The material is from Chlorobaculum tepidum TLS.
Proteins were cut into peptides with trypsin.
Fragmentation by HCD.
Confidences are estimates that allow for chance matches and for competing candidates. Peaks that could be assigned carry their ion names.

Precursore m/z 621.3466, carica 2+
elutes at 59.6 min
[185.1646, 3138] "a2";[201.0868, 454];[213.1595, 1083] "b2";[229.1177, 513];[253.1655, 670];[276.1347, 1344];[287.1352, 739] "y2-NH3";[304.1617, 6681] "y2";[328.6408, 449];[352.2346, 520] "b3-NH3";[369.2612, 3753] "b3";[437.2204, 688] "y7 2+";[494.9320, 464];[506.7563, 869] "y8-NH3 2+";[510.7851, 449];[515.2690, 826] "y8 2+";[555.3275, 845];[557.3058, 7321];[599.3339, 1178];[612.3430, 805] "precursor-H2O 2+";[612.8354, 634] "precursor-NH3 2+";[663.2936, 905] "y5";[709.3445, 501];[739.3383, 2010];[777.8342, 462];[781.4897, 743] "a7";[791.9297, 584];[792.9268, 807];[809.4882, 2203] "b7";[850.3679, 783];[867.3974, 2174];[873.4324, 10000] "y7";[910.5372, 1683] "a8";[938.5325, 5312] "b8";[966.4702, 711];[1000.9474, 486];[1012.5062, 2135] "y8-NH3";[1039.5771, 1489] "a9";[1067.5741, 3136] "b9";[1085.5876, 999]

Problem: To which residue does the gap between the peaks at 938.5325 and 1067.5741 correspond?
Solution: The match is glutamate (E): gap 129.0416, residue mass 129.0426.

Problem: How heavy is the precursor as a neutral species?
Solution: A neutral mass of 1240.679 Da follows from (m/z − 1.00728) × 2.

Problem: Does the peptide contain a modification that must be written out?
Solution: No, there is none to report.

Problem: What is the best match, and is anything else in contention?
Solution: VIRPITEEER, high, 99%

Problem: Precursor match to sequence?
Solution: The calculated m/z equals 621.3461; accordingly, the error equals +0.9 ppm.

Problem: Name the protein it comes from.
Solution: Acetyltransferase, CysE/LacA/LpxA/NodL family (CT1899, Q8KB90), residues 133 to 142.